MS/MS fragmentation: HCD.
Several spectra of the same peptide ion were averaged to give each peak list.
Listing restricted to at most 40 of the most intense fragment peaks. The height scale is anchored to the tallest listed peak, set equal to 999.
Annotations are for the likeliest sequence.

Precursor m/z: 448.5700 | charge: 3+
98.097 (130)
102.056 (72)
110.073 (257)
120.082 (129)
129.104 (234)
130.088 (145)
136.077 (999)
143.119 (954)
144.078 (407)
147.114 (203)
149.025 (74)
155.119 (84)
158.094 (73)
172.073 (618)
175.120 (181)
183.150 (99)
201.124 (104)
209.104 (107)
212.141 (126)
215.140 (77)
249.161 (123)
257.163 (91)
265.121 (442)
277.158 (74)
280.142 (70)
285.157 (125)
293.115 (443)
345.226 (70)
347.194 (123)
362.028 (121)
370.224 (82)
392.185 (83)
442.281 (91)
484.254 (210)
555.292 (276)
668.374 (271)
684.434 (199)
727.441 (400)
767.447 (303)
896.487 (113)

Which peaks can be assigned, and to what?
147.114 y1 +K, 347.194 y3 +AE, 484.254 y4 +H, 555.292 y5 +A, 668.374 y6 +L, 767.447 y7 +V, 896.487 y8 +E, 172.073 b2 +(+57.02)-GG, 285.157 b3 +I, 129.104 y1-H2O, 130.088 y1-NH3, 144.078 a2, 257.163 a3, 209.104 int(AH), 249.161 int(IY-CO), 265.121 int(YE-CO), 277.158 int(IY), 280.142 int(AHA), 293.115 int(YE), 392.185 int(YEV), 102.056 imm E, 110.073 imm H, 136.077 imm Y

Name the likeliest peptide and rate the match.
(+57.02)-GGIYEVLAHAEK (confidence 99%)

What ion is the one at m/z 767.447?
Identity of m/z 767.447: y7 - the last 7 residues (VLAHAEK), charge 1+.

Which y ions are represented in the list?
y1, y3, y4, y5, y6, y7 and y8.

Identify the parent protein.
D-serine dehydratase (dsdA, P00926), residues 121 to 132.